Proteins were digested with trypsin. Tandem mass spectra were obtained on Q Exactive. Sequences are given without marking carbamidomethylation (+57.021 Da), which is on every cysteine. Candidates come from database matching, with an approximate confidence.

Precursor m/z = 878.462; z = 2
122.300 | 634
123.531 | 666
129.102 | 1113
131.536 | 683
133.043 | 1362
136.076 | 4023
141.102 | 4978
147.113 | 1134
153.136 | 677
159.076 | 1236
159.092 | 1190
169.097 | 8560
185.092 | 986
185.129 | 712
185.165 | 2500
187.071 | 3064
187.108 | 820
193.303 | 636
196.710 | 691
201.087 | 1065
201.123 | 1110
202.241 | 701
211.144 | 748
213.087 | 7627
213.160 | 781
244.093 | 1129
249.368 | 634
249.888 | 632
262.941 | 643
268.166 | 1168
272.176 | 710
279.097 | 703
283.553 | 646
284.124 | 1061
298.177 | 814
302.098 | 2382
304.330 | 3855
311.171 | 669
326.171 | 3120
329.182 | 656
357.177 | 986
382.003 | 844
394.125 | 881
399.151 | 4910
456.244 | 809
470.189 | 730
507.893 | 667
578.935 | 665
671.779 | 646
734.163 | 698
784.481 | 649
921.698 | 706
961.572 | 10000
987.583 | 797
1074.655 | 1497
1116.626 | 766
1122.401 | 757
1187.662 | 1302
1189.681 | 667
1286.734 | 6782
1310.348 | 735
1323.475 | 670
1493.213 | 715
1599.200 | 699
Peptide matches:
* DADPAPDIPFSGLSILK (almost certain)
Mods: none | Backbone bonds with an ion: 8 of 16 | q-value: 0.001
Peak labels:
122.300 | 634 unknown
123.531 | 666 unknown
129.102 | 1113 y(1)-H2O+
131.536 | 683 unknown
133.043 | 1362 unknown
136.076 | 4023 unknown
141.102 | 4978 unknown
147.113 | 1134 y(1)+
153.136 | 677 unknown
159.076 | 1236 a(2)+
159.092 | 1190 unknown
169.097 | 8560 unknown
185.092 | 986 unknown
185.129 | 712 unknown
185.165 | 2500 unknown
187.071 | 3064 b(2)+
187.108 | 820 unknown
193.303 | 636 unknown
196.710 | 691 unknown
201.087 | 1065 unknown
201.123 | 1110 unknown
202.241 | 701 unknown
211.144 | 748 unknown
213.087 | 7627 unknown
213.160 | 781 unknown
244.093 | 1129 unknown
249.368 | 634 unknown
249.888 | 632 unknown
262.941 | 643 unknown
268.166 | 1168 unknown
272.176 | 710 unknown
279.097 | 703 unknown
283.553 | 646 unknown
284.124 | 1061 internal ADP
298.177 | 814 unknown
302.098 | 2382 b(3)+
304.330 | 3855 unknown
311.171 | 669 unknown
326.171 | 3120 internal PDI
329.182 | 656 unknown
357.177 | 986 unknown
382.003 | 844 unknown
394.125 | 881 unknown
399.151 | 4910 b(4)+
456.244 | 809 unknown
470.189 | 730 b(5)+
507.893 | 667 unknown
578.935 | 665 unknown
671.779 | 646 unknown
734.163 | 698 unknown
784.481 | 649 unknown
921.698 | 706 unknown
961.572 | 10000 y(9)+
987.583 | 797 unknown
1074.655 | 1497 y(10)+
1116.626 | 766 unknown
1122.401 | 757 unknown
1187.662 | 1302 unknown
1189.681 | 667 y(11)+
1286.734 | 6782 y(12)+
1310.348 | 735 unknown
1323.475 | 670 unknown
1493.213 | 715 unknown
1599.200 | 699 unknown